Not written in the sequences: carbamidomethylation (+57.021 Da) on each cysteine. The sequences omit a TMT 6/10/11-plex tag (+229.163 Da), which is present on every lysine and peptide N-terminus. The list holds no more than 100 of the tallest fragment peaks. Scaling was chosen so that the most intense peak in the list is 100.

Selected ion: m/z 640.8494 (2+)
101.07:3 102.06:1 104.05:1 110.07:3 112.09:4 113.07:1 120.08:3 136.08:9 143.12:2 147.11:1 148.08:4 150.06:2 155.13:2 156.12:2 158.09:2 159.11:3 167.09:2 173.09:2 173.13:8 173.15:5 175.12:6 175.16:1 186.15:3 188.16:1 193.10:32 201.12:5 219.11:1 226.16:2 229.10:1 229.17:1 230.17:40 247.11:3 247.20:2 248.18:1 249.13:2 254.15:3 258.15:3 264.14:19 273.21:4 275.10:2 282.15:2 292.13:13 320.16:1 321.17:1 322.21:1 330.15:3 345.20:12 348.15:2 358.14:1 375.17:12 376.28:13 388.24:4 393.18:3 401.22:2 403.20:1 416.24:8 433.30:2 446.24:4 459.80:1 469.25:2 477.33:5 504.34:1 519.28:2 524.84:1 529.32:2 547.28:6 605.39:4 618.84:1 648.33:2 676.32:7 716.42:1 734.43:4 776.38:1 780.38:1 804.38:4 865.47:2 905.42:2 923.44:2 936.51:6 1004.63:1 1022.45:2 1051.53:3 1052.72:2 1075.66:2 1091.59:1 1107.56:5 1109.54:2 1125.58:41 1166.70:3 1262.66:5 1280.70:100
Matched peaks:
y1 +K	376.28
y2 +T	477.33
y3 +Q	605.39
y4 +E	734.43
y5 +M	865.47
y6 +A	936.51
b1 +D	345.20
b2 +A	416.24
b3 +M	547.28
b4 +E	676.32
b5 +Q	804.38
b6 +T	905.42
y4-18	716.42
a2	388.24
a3	519.28
a4	648.33
a5	776.38
p	1280.70
immonium Q	101.07
immonium E	102.06
immonium M	104.05
cleaved tag	230.17
Likeliest peptide: DAMEQTK, 99%
Molecular formula: C48[13C]8H95N11[15N]2O18S; Calculated monoisotopic mass: 1279.6848 Da; Matched intensity: 45%; Protein: ABC transporter substrate-binding protein (H16_A3655, Q0K5K9); Location: 338-344; Neutral mass: 1279.684 Da; Residues the ladder does not order: none

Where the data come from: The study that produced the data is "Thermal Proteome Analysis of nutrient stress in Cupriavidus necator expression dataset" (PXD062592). Sample organism: Cupriavidus necator H16. The peptides come from proteins digested with trypsin. The instrument in this experiment was Q Exactive. The software merged each recognised isotope cluster into one peak at charge 1.